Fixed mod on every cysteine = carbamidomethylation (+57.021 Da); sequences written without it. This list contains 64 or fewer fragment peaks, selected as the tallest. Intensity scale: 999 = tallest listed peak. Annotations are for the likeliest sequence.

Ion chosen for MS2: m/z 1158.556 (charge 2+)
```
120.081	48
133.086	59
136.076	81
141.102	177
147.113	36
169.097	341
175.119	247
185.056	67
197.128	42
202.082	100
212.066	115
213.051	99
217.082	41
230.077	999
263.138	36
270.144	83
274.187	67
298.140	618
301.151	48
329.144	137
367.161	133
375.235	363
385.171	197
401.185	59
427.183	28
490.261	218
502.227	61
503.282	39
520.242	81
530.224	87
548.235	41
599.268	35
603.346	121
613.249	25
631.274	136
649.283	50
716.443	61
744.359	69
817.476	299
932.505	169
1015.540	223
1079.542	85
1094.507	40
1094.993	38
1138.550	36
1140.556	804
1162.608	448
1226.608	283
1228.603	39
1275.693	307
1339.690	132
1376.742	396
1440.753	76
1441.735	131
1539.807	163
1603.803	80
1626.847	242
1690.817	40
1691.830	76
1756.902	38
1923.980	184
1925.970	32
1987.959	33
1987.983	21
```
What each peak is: 175.119 [y1 +R] | 274.187 [y2 +V] | 375.235 [y3 +T] | 490.261 [y4 +D] | 603.346 [y5 +L] | 817.476 [y7 +TL] | 932.505 [y8 +D] | 1079.542 [y9 +M(+15.99)] | 1226.608 [y10 +F] | 1339.690 [y11 +L] | 1603.803 [y13 +YT] | 1987.959 [y17] | 230.077 [b2 +DN] | 329.144 [b3 +V] | 1015.540 [y9-CH4SO] | 1162.608 [y10-CH4SO] | 1275.693 [y11-CH4SO] | 1376.742 [y12-CH4SO] | 1539.807 [y13-CH4SO] | 1626.847 [y14-CH4SO] | 1923.980 [y17-CH4SO] | 212.066 [b2-H2O] | 213.051 [b2-NH3] | 202.082 [a2] | 301.151 [a3] | 141.102 [PA-CO internal] | 169.097 [PA internal] | 197.128 [VP internal] | 217.082 [ES internal] | 298.140 [PAE internal] | 385.171 [PAES internal] | 548.235 [PAESY internal] | 649.283 [PAESYT internal] | 120.081 [imm. F] | 136.076 [imm. Y]
Ranked matches:
- DNVPAESYTLFM(+15.99)DTLLDTVR [99%]
Mods: oxidation on M12; Chemical formula: C101H158N24O36S; Cleavages seen: 13 of 19

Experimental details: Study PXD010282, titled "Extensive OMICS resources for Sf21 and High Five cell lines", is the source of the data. Organisms in this study: Spodoptera frugiperda and Trichoplusia ni. Sample conditions: strain: Sf21; material: cells; extract: tryptic peptides, high pH reversed-phase prefractionated; method: MaxQuant Andromeda peak list, HCD FTMS. enzyme=trypsin. Processing: isotope clusters collapsed and converted to charge 1; other peaks left as measured.